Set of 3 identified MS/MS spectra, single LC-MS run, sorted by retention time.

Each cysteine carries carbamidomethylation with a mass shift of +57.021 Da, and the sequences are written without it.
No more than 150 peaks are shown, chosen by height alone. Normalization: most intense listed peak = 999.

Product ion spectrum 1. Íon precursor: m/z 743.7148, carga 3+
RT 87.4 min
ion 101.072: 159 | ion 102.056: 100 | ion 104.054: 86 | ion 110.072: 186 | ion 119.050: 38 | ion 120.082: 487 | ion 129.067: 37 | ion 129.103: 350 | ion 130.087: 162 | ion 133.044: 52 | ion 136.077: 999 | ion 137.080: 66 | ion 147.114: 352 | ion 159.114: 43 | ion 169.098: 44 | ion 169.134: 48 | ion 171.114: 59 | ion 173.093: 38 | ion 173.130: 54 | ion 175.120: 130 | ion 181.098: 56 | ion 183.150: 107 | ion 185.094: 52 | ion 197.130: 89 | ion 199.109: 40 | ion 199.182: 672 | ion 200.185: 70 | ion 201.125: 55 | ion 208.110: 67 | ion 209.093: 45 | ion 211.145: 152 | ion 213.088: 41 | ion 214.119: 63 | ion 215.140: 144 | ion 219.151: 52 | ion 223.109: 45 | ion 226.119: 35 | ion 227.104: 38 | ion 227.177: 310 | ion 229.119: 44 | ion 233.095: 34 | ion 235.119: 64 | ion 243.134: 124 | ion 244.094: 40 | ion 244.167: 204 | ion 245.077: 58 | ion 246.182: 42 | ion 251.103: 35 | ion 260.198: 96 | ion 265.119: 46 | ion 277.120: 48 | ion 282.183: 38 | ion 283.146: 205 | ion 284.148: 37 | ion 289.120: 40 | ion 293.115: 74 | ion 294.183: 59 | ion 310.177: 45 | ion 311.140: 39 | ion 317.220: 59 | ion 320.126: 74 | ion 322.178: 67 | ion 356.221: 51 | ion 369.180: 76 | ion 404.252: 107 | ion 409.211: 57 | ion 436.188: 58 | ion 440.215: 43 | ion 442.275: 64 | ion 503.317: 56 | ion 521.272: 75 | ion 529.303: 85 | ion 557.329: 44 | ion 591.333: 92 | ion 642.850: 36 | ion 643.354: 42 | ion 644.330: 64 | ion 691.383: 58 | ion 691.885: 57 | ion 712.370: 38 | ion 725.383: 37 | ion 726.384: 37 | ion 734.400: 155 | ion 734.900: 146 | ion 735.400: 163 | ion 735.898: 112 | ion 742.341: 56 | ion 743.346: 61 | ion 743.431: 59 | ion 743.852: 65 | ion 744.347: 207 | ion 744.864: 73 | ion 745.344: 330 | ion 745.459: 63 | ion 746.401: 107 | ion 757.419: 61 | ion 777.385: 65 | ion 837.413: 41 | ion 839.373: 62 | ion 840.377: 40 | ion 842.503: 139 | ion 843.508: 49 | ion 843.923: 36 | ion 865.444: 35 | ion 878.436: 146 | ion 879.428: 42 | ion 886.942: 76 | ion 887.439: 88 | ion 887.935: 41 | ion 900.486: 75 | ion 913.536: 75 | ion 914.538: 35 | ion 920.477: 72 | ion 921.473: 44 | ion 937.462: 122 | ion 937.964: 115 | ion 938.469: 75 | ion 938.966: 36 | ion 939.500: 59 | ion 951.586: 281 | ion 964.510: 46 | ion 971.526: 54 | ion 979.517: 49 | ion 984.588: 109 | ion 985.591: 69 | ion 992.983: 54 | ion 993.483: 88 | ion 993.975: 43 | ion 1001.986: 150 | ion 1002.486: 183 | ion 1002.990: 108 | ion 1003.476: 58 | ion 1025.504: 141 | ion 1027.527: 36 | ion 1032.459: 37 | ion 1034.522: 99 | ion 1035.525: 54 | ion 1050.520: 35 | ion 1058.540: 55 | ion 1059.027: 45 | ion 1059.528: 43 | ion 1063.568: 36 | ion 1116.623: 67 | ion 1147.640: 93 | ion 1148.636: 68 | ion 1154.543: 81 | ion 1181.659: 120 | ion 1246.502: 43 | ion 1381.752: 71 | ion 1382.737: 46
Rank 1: LLETSCGSPHYAAPEIVSGLK (high)
Calculated mass: 2228.1147 Da; Explained intensity: 43%; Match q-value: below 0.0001; Order not shown by the fragments: S5-S8, E15-I16
What each peak is:
- 136.08: immonium Y
- 199.18: a2
- 147.11: y1
- 129.10: y1-H2O
- 227.18: b2
- 110.07: immonium H
- 1002.49: y19(2+) isotope
- 130.09: y1-NH3
- 1001.99: y19(2+)
- 878.44: y17-NH3(2+)
- 842.50: y8
- 937.46: y18(2+)
- 937.96: y18(2+) isotope
- 984.59: y10
- 1002.99: y19(2+) 2nd isotope
- 404.25: y4
- 102.06: immonium E
- 260.20: y2
- 1147.64: y11
- 887.44: y17(2+) isotope
- 993.48: y19-NH3(2+)
- 886.94: y17(2+)
- 369.18: internal-AAPE
- 938.47: y18(2+) 2nd isotope
- 913.54: y9
- 1381.75: y13
- 200.19: a2 isotope
- 985.59: y10 isotope
- 1148.64: y11 isotope
- 137.08: immonium Y isotope
- 745.46: y7
- 317.22: y3
- 691.38: y13(2+)
- 691.89: y13(2+) isotope
- 503.32: y5
- 1058.54: y20(2+)
- 992.98: y19-H2O(2+)
- 133.04: immonium C(cam)
- 356.22: b3
- 843.51: y8 isotope
- 159.11: y3(2+)
- 643.35: y12(2+) isotope
- 887.94: y17(2+) 2nd isotope
- 642.85: y12(2+)
- 938.97: y18(2+) 3rd isotope
- 914.54: y9 isotope
Further peaks fit a co-eluting peptide: QPILNYIDSPTPK (2+), giving b2 226.12, y2 244.17, y5 529.30, y6 644.33, y7 757.42, y8 920.48, y9 1034.52

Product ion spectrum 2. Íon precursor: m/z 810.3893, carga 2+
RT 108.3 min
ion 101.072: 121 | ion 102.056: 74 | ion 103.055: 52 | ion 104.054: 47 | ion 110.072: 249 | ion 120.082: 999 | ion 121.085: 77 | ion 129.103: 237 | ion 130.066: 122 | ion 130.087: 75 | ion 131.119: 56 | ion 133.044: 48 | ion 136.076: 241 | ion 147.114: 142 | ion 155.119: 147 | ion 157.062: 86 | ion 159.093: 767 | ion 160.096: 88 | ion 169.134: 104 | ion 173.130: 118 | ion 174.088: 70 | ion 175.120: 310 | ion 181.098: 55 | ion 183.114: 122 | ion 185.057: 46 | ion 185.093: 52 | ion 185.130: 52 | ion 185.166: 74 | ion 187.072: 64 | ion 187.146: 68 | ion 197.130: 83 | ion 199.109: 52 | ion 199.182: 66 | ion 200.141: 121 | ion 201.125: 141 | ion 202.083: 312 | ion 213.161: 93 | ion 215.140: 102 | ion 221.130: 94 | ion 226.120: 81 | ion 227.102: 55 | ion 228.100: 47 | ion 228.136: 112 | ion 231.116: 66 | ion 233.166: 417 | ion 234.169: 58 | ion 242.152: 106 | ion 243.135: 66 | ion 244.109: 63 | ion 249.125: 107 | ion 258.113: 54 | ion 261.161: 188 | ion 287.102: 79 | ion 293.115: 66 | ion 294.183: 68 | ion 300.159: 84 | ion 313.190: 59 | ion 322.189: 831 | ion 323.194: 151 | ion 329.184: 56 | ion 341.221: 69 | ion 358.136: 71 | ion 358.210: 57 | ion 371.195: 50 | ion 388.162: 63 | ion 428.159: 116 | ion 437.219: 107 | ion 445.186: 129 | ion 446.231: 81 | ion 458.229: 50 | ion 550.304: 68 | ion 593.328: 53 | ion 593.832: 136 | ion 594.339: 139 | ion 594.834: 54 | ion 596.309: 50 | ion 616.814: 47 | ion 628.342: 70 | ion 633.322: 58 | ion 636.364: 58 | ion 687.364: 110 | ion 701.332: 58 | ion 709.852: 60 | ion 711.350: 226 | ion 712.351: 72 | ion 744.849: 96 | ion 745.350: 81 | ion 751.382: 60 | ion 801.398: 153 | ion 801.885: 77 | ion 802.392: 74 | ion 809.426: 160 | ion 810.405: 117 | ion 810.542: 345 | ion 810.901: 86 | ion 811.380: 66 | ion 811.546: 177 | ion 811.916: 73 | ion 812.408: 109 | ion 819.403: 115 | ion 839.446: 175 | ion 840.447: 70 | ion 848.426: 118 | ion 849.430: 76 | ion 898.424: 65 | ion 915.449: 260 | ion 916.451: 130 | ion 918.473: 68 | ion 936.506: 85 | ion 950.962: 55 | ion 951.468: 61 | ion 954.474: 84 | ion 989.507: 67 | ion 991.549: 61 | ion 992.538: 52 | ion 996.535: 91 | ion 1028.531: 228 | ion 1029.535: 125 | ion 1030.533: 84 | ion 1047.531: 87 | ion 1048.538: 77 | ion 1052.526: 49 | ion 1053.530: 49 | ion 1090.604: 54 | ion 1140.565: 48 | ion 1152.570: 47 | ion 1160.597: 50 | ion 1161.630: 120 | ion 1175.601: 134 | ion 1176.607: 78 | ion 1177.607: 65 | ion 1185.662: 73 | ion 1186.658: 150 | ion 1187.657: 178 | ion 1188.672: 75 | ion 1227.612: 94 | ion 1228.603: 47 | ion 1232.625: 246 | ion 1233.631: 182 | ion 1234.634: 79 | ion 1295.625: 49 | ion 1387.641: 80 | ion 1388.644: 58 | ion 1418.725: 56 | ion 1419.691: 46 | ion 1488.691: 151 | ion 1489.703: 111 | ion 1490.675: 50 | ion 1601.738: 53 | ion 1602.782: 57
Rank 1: SNWGFINNHLDFR (fairly high)
Calculated mass: 1618.7641 Da; Explained intensity: 44%; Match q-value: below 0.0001; Order not shown by the fragments: S1-N2
What each peak is:
- 120.08: immonium F
- 322.19: y2
- 159.09: immonium W
- 233.17: internal-FI-CO
- 202.08: b2
- 175.12: y1
- 915.45: y7
- 110.07: immonium H
- 1232.63: y10
- 1028.53: y8
- 261.16: internal-FI
- 1233.63: y10 isotope
- 801.40: y6
- 323.19: y2 isotope
- 1175.60: y9
- 916.45: y7 isotope
- 445.19: b4
- 1029.54: y8 isotope
- 200.14: internal-IN-CO
- 428.16: b4-NH3
- 228.14: internal-IN
- 687.36: y5
- 437.22: y3
- 160.10: immonium W isotope
- 1030.53: y8 2nd isotope
- 1234.63: y10 2nd isotope
- 1176.61: y9 isotope
- 121.09: immonium F isotope
- 801.89: prec-NH3(2+)
- 802.39: prec-NH3(2+) isotope
- 174.09: a2
- 550.30: y4
- 1177.61: y9 2nd isotope
- 898.42: y7-NH3
- 244.11: internal-WG
- 388.16: b3
- 709.85: y11(2+)
- 234.17: internal-FI-CO isotope
- 458.23: y7(2+)
- 616.81: y10(2+)
- 185.06: b2-NH3

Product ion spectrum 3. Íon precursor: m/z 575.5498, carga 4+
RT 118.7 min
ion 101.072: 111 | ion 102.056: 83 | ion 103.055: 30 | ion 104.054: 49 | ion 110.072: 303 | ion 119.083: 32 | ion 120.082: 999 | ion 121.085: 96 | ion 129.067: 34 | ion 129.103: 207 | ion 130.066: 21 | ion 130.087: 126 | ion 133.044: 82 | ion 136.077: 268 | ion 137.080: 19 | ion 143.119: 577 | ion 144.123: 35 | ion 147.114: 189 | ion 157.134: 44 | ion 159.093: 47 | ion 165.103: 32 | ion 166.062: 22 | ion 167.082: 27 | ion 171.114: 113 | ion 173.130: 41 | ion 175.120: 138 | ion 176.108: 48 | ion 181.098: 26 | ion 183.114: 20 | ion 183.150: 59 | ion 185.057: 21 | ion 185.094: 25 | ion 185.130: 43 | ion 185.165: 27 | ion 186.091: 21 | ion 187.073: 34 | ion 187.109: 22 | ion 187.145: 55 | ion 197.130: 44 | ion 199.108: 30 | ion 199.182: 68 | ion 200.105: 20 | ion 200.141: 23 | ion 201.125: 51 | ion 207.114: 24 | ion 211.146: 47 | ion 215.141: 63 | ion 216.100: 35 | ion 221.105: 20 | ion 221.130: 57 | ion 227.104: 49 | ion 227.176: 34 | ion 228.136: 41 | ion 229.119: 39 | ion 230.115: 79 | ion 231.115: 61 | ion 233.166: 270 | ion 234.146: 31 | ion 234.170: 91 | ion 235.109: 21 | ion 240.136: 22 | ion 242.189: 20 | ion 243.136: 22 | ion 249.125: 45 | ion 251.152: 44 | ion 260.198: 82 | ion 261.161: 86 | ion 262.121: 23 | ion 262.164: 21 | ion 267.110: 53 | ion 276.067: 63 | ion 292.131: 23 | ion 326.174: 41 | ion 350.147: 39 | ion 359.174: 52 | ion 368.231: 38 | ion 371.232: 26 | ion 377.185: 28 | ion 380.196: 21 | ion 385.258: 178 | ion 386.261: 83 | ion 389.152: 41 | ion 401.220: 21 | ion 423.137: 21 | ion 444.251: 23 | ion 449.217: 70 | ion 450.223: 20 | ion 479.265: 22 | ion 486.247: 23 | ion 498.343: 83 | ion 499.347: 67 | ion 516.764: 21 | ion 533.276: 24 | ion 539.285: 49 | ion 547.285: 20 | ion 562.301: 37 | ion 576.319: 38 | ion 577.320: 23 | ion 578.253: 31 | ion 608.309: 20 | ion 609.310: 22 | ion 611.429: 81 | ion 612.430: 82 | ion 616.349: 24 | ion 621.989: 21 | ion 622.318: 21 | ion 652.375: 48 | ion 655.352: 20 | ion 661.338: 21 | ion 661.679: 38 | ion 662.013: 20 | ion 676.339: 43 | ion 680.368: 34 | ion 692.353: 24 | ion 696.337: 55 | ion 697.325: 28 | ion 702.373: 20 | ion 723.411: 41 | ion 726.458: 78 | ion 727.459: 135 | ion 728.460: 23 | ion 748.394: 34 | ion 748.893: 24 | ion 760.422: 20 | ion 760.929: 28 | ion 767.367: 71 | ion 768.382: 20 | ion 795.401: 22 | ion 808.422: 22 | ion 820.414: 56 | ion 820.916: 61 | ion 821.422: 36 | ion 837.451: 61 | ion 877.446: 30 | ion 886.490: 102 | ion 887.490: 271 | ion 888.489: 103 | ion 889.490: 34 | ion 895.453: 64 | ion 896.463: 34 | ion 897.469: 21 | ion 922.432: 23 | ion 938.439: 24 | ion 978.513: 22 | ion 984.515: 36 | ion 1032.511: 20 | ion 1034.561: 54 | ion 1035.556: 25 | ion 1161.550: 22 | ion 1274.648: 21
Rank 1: GLFTQIHEVIEHSQYQELK (fairly high)
Calculated mass: 2298.1644 Da; Explained intensity: 42%; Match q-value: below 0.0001; Order not shown by the fragments: G1-L2, T4-Q5, H7-V9, Y15-E17
What each peak is:
- 120.08: immonium F
- 143.12: a2
- 110.07: immonium H
- 136.08: immonium Y
- 129.10: y1-H2O
- 147.11: y1
- 130.09: y1-NH3
- 171.11: b2
- 101.07: immonium Q
- 121.09: immonium F isotope
- 102.06: immonium E
- 260.20: y2
- 895.45: y7
- 820.92: y13(2+) isotope
- 820.41: y13(2+)
- 359.17: internal-FTQ-H2O
- 821.42: y13(2+) 2nd isotope
- 144.12: a2 isotope
- 896.46: y7 isotope
- 680.37: y5
- 877.45: y7-H2O
- 377.19: internal-FTQ
- 371.23: y3-H2O
- 808.42: y6
- 1161.55: y9
- 479.27: internal-IHEV
- 661.34: y16(3+)
- 380.20: internal-IHE
- 516.76: y8(2+)
- 897.47: y7 2nd isotope
- 401.22: b4-H2O
- 1274.65: y10
- 547.29: b5
- 242.19: y2-H2O
- 1032.51: y8
- 137.08: immonium Y isotope

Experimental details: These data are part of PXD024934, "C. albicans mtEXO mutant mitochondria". Sampled organism(s): Candida albicans. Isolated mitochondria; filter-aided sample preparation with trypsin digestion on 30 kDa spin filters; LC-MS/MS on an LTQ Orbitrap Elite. Conditions of this sample: material: isolated mitochondria; extract: FASP trypsin digest. Digested with trypsin. Instrument = LTQ Orbitrap Elite; fragmentation = HCD.